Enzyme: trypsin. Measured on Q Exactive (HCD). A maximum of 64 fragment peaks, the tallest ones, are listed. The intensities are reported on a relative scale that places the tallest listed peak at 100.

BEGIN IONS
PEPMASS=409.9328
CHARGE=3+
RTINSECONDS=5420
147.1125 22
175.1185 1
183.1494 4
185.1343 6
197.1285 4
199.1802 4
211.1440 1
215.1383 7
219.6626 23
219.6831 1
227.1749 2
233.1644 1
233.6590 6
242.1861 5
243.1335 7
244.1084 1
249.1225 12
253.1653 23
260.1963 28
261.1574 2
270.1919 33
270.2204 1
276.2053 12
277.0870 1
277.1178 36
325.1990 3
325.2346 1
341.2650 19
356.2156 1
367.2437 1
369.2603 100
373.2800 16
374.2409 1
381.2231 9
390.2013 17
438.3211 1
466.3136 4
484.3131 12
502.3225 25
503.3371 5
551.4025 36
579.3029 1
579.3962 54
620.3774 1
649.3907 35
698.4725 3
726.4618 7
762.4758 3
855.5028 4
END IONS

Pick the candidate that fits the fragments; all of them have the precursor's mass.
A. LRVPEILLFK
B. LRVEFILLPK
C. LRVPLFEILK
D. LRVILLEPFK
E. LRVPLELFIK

Result: C, LRVPLFEILK.

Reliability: 99%
What each peak is: y1 147.1125, int. PL-CO 183.1494, b3 2+ 185.1343, int. VP 197.1285, int. IL-CO 199.1802, int. PL 211.1440, int. EI-CO 215.1383, int. IL 227.1749, int. LF-CO 233.1644, b4 2+ 233.6590, y2-H2O 242.1861, int. EI 243.1335, int. FE-CO 249.1225, b2-NH3 253.1653, y2 260.1963, int. LF 261.1574, b2 270.1919, int. FE 277.1178, y5 2+ 325.1990, a3 341.2650, int. EIL 356.2156, b3 369.2603, y3 373.2800, int. LFE 390.2013, a4 438.3211, b4 466.3136, y4-H2O 484.3131, y4 502.3225, a5 551.4025, b5 579.3962, y5 649.3907, a6 698.4725, b6 726.4618, y6 762.4758, b7 855.5028